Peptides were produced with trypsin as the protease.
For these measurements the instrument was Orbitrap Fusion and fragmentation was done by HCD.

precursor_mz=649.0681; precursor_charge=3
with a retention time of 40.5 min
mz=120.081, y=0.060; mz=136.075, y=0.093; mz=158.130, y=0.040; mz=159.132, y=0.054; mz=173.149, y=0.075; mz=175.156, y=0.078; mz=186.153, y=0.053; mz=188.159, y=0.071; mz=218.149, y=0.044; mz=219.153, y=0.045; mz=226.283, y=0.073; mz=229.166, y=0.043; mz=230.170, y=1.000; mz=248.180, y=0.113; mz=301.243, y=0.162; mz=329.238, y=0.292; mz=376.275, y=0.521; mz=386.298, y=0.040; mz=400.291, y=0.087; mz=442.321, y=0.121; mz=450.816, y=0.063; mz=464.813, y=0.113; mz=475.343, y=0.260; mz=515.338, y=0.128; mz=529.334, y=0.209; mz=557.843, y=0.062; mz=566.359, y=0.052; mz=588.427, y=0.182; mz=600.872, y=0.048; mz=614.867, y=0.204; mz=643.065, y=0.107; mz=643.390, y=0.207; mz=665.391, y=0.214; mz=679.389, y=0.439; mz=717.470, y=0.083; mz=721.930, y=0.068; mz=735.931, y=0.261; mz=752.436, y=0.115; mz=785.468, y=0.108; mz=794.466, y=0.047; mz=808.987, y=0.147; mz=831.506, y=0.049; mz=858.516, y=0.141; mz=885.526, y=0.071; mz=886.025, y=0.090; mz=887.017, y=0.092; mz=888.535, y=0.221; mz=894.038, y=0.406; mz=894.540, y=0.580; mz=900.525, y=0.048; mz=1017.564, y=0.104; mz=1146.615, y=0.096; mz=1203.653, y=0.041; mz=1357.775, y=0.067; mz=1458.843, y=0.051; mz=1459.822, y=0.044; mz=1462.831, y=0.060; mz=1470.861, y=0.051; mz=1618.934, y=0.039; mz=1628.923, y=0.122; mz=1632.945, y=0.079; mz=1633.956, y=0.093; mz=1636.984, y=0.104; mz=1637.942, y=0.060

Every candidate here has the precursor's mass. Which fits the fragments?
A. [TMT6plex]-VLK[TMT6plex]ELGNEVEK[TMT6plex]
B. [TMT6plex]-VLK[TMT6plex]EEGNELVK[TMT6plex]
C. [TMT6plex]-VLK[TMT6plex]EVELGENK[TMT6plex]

Option B, [TMT6plex]-VLK[TMT6plex]EEGNELVK[TMT6plex].

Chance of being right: 99%
Assigned peaks:
mz,ion
230.170,cleaved tag
301.243,a1
329.238,b1
376.275,y1
400.291,b3++
442.321,b2
464.813,b4++
475.343,y2
529.334,b5++
557.843,b6++
588.427,y3
614.867,b7++
643.065,precursor-H2O+++
643.390,precursor-NH3+++
679.389,b8++
717.470,y4
735.931,b9++
752.436,y9++
785.468,b10++
808.987,y10++
831.506,y5
888.535,y6
1017.564,y7
1146.615,y8
1357.775,b8
1470.861,b9